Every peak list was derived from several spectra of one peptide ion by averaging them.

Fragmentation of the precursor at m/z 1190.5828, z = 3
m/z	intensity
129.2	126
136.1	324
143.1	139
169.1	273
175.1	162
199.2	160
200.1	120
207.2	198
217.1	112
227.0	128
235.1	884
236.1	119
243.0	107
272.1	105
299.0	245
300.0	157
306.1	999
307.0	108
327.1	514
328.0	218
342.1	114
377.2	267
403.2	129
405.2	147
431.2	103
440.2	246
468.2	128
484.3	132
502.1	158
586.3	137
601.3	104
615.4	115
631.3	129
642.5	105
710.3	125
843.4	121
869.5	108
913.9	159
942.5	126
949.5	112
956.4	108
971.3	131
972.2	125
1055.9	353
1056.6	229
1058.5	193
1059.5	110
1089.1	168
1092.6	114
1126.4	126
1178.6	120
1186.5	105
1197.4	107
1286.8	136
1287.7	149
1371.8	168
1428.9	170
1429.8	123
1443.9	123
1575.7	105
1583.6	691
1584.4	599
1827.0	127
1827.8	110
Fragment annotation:
136.1 → imm(Y)
175.1 → y1
207.2 → a2
217.1 → b2-H2O
235.1 → b2
306.1 → b3
377.2 → a4
405.2 → b4
468.2 → y4
484.3 → b5-H2O
502.1 → b5
601.3 → b6
710.3 → y6
913.9 → y16-H2O 2+
942.5 → y8
971.3 → y17 2+
1055.9 → y28 3+
1178.6 → y20 2+
1286.8 → y22 2+
1371.8 → y24 2+
1428.9 → y25 2+
1583.6 → y28 2+
Ranked matches:
1. YAAVPVINGLTDYNHPC[Carbamidomethyl]QIMADALTMLEHVGR (confidence 0.99)
Mods: carbamidomethylation on C17; Calculated monoisotopic mass: 3568.7265 Da; Share of listed intensity explained: 47%; Cleavages seen: 14 of 31

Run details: The analysed material came from Zea mays. Fragmentation: HCD. Fragments were measured at unit resolution, so match them within 0.5 m/z.